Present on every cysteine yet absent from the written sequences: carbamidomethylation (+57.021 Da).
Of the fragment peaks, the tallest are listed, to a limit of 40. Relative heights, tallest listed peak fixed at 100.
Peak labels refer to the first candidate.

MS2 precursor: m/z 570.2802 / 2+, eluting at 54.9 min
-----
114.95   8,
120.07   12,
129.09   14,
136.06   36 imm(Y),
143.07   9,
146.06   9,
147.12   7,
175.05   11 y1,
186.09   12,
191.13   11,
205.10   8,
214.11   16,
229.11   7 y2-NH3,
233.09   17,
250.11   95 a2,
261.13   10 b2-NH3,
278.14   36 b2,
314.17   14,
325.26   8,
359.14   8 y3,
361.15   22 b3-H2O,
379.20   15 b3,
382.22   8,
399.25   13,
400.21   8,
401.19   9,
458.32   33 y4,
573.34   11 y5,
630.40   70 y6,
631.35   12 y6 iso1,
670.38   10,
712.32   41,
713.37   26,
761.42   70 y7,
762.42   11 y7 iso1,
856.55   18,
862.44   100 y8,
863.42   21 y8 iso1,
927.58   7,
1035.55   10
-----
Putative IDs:
- NYTMGDVLAR (confidence 0.99)
Formula: C48H78N14O16S | Share of listed intensity explained: 66% | Bond coverage: 7 of 9 | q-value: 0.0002 | Neutral mass: 1138.546 Da | Residues whose order the peaks leave open: N1-Y2, L8-A9

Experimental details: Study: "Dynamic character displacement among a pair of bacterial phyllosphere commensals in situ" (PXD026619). The study's record names Rhizobium sp. Leaf68 and Sphingomonas sp. Leaf257. Peptides were generated by digestion with trypsin. MS/MS on Orbitrap Fusion, fragmentation by HCD. Fragment tolerance: 0.5 m/z.